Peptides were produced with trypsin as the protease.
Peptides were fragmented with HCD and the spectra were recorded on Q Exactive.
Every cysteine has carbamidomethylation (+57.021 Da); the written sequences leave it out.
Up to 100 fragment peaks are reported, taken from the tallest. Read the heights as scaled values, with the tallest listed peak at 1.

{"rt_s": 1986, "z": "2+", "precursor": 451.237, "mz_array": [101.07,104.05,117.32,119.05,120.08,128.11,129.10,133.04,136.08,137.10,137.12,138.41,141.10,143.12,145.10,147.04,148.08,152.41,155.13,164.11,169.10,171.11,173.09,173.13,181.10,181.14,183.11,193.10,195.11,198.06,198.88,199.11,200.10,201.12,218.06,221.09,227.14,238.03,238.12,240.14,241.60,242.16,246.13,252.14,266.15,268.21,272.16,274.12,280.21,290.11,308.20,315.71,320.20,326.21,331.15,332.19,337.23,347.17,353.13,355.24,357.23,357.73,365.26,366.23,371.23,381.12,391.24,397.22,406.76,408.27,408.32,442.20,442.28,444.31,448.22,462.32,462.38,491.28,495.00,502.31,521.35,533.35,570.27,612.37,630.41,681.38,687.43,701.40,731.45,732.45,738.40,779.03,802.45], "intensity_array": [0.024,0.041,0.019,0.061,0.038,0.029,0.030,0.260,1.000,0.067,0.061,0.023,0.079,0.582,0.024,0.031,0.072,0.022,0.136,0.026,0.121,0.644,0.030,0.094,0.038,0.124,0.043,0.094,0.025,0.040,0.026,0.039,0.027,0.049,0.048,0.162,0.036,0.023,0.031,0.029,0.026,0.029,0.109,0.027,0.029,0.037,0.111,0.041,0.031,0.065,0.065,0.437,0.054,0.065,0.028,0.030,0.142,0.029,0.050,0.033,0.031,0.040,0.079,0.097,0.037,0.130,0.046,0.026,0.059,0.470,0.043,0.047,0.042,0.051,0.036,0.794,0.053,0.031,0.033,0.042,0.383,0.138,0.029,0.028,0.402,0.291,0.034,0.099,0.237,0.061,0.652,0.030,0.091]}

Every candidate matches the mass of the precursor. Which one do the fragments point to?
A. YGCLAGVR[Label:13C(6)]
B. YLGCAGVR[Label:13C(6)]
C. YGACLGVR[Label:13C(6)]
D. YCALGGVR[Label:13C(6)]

Option: A; peptide: YGCLAGVR[Label:13C(6)]. Matches among the b and y ions: 9 for A, 5 for B, 6 for C and 4 for D.

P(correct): 99%
Explained peaks:
| m/z | ion |
|---|---|
| 133.04 | immonium C(cam) |
| 136.08 | immonium Y |
| 164.11 | y1-NH3 |
| 181.14 | y1 |
| 193.10 | a2 |
| 221.09 | b2 |
| 280.21 | y2 |
| 320.20 | y3-NH3 |
| 337.23 | y3 |
| 353.13 | a3 |
| 381.12 | b3 |
| 391.24 | y4-NH3 |
| 408.27 | y4 |
| 521.35 | y5 |
| 681.38 | y6 |
| 738.40 | y7 |